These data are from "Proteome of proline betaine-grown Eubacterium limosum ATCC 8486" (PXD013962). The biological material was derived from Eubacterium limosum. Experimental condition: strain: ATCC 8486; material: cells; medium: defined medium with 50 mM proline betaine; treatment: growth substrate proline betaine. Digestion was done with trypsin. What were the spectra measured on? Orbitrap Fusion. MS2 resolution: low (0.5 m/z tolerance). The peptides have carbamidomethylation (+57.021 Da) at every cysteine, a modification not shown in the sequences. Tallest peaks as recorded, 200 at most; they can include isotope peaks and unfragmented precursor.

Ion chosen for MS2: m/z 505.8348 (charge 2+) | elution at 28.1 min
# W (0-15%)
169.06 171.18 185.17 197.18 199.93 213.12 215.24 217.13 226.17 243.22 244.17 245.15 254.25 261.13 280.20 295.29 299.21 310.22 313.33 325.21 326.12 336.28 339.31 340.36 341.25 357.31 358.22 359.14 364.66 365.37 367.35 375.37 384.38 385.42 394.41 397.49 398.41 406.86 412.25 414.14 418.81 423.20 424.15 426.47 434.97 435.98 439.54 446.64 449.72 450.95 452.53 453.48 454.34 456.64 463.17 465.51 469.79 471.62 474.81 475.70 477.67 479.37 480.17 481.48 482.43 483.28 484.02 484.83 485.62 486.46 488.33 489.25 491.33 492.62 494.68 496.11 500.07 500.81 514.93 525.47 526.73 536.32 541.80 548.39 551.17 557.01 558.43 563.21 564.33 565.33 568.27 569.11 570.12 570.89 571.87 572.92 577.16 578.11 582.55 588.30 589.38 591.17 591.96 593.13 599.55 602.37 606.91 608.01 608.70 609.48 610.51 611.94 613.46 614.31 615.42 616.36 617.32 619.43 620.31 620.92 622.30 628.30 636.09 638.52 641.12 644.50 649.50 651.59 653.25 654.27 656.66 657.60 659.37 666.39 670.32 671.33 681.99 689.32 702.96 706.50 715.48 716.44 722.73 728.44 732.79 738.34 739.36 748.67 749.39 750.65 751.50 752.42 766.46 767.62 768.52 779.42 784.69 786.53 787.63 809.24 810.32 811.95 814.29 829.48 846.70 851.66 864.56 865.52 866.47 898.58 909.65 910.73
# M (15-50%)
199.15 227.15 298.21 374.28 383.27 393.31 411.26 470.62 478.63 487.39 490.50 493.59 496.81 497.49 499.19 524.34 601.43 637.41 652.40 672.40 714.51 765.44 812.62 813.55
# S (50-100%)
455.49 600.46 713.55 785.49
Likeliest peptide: TPVILIINK [0.50]; or TPVLLIINK [0.50]
These differ only by I and L, which have the same mass.
Interpreted peaks, assuming the first: a2 = 171.18, b2 = 199.15, y2 = 261.13, b3-H2O = 280.20, b3 = 298.21, y3 = 374.28, y3 iso1 = 375.37, a4 = 383.27, b4-H2O = 393.31, b4-H2O iso1 = 394.41, y7^2 = 406.86, b4 = 411.26, b4 iso1 = 412.25, y8^2 = 455.49, y4 = 487.39, y4 iso1 = 488.33, p-H2O^2 = 496.81, b5 = 524.34, b5 iso1 = 525.47, y5 = 600.46, y5 iso1 = 601.43, b6-H2O = 619.43, b6 = 637.41, b6 iso1 = 638.52, y6 = 713.55, y6 iso1 = 714.51, y7 = 812.62, y7 iso1 = 813.55, b8 = 864.56, y8 = 909.65